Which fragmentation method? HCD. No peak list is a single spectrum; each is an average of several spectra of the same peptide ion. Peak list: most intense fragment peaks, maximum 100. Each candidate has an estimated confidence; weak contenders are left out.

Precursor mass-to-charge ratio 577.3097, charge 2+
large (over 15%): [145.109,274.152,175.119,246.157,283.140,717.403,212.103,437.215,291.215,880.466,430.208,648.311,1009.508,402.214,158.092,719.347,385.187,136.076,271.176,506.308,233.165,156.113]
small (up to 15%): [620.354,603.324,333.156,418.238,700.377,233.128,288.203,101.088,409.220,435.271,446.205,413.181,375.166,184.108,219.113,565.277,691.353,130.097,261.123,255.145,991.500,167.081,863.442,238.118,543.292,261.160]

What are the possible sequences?
[iTRAQ4plex]-EYPNAFIR (confidence 99%)

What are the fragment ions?
136.08: imm Y | 145.11: whole tag | 158.09: y1-NH3 | 175.12: y1 | 184.11: internal PN-CO | 212.10: internal PN | 219.11: internal AF | 233.13: internal YP-CO | 233.17: internal FI-CO | 246.16: a1 | 261.12: internal YP | 261.16: internal FI | 271.18: y2-NH3 | 274.15: b1 | 283.14: internal PNA | 288.20: y2 | 333.16: internal NAF | 375.17: internal YPN | 409.22: a2 | 430.21: internal PNAF | 435.27: y3 | 437.22: b2 | 446.21: internal YPNA | 506.31: y4 | 543.29: internal PNAFI | 603.32: y5-NH3 | 620.35: y5 | 648.31: b4 | 691.35: a5 | 700.38: y6-NH3 | 717.40: y6 | 719.35: b5 | 863.44: y7-NH3 | 880.47: y7

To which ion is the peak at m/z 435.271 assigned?
m/z 435.271 is due to y3, that is, the last 3 residues (FIR), charge 1+.

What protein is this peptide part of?
Ribulose bisphosphate carboxylase small subunit 1A, chloroplastic (RBCS-1A, P10795), residues 148 to 155.